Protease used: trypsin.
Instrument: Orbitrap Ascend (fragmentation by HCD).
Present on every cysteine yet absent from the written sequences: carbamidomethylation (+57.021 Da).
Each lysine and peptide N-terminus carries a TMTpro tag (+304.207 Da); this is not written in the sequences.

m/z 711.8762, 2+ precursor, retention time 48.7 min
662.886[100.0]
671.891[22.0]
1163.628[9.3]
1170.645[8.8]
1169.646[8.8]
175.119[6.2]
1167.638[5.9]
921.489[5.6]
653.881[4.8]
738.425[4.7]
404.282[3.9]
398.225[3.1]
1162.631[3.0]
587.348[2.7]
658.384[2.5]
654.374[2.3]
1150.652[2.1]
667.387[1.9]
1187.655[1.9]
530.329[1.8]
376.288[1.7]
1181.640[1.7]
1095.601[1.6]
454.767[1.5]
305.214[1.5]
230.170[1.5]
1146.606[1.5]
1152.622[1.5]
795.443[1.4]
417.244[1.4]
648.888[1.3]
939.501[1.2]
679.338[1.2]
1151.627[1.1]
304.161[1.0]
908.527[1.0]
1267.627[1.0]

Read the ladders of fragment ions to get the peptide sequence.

The precursor has m/z 711.8762 and charge 2+, which gives a neutral mass of 1421.738 Da.

y ions in order from the C-terminus, measured from water plus a proton (19.018):
y1 175.119: +156.101 = R
y2 304.161: +129.042 = E
y3 417.244: +113.083 = L/I
y4 530.329: +113.085 = L/I
y5 667.387: +137.058 = H
y6 738.425: +71.038 = A
MH+ minus the last y ion: 684.32 = a stretch that the mass alone does not identify

Sequence with mass gaps: [684.32 Da]AHLLER. Leu and Ile weigh the same, so both are written L.

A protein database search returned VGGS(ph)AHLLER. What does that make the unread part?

(tmtpro)-VGGS(ph) accounts for the 684.32 gap (calc. 684.317).
Total: 1421.735 Da calculated, 1421.738 Da from the precursor.

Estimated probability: 99%
Assignments:
m/z 175.12: y1+
m/z 304.16: y2+
m/z 417.24: y3+
m/z 530.33: y4+
m/z 667.39: y5+
m/z 738.43: y6+
m/z 404.28: b1+
m/z 921.49: y9-H3PO4+
m/z 587.35: b4-H3PO4+
m/z 658.38: b5-H3PO4+
m/z 795.44: b6-H3PO4+
m/z 398.23: b6-H3PO4++
m/z 908.53: b7-H3PO4+
m/z 454.77: b7-H3PO4++
m/z 1150.65: b9-H3PO4+
m/z 376.29: a1+
m/z 662.89: prec-H3PO4++
m/z 305.21: whole tag